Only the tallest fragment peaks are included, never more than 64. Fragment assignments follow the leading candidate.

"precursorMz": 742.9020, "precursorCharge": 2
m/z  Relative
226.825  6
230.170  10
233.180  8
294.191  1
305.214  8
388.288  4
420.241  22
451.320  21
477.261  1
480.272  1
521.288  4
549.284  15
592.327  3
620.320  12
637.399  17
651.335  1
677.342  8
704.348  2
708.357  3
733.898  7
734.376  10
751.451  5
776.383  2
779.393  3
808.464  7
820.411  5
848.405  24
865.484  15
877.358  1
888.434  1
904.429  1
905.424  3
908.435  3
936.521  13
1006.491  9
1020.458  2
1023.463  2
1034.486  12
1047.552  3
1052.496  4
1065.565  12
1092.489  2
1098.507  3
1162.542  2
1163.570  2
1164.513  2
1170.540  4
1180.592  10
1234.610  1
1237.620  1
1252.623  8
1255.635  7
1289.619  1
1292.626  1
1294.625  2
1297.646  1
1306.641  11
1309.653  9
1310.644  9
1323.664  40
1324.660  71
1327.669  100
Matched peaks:
  451.32 y1 +K(+304.21)
  637.40 y2 +W
  808.46 y4 +GN
  865.48 y5 +G
  936.52 y6 +A
  1065.57 y7 +E
  420.24 b1 +(+304.21)-D
  549.28 b2 +E
  620.32 b3 +A
  677.34 b4 +G
  848.41 b6 +GN
  1034.49 b7 +W
  1047.55 y7-H2O
  521.29 a2
  592.33 a3
  820.41 a6
  1006.49 a7
  733.90 precursor-H2O++
  305.21 whole tag
Top hit: (+304.21)-DEAGGNWK(+304.21) - near certain
Modifications: a TMTpro tag on the N-terminus and a TMTpro tag on K8 | Formula: C53[13C]14H103N13[15N]4O20 | Explained intensity: 38% | Bond coverage: 6 of 7 | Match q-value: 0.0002 | Precursor neutral mass: 1483.789 Da | Order not fixed by the main ion series: G5-N6

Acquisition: Cleaved with trypsin. Recorded on Orbitrap Fusion Lumos.